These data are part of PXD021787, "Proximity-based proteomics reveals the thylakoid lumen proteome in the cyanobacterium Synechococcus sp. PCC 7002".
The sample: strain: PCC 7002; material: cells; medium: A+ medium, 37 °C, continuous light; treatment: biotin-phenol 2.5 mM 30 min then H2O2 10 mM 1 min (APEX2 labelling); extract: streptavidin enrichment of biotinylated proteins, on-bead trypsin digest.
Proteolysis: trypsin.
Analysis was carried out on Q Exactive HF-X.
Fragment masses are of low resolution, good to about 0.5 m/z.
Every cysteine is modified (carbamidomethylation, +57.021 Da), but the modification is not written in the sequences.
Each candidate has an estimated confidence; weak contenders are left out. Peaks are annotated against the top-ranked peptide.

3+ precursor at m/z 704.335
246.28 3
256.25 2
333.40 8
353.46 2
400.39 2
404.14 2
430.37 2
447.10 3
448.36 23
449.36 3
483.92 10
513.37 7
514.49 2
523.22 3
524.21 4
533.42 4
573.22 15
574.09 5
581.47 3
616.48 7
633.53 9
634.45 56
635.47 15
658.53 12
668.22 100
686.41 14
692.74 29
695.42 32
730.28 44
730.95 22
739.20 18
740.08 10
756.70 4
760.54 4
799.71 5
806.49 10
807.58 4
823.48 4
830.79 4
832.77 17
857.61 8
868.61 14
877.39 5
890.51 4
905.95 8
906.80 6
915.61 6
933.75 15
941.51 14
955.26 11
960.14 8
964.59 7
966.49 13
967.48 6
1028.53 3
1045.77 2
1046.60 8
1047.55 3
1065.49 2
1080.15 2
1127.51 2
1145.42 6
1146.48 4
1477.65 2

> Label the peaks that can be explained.
y2 = 246.28; b3 = 256.25; y3 = 333.40; b5 = 400.39; y4-H2O = 430.37; y4 = 448.36; y8 2+ = 483.92; b6 = 513.37; b6 isotope = 514.49; y9 2+ = 533.42; b12 2+ = 573.22; y5 = 634.45; y5 isotope = 635.47; b15-H2O 2+ = 730.28; b15 2+ = 739.20; y13 2+ = 756.70; y7 = 806.49; y7 isotope = 807.58; b16-H2O 2+ = 823.48; b16 2+ = 832.77; b10 = 915.61; b18 2+ = 933.75; y18-H2O 2+ = 955.26; b19-H2O 2+ = 960.14; y8 = 966.49; y8 isotope = 967.48; b11-H2O = 1028.53; b11 = 1046.60; y9 = 1065.49; b15 = 1477.65

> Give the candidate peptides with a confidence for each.
IAASGLSVSEMVCTAWDSAR
Certainty: confident
Lower-ranked matches: none in contention

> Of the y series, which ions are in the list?
y2, y3, y4, y5, y7, y8, y9 and y13.

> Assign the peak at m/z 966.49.
m/z 966.49 represents y8, namely the last 8 residues (CTAWDSAR), charge 1+.

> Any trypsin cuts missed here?
There are none.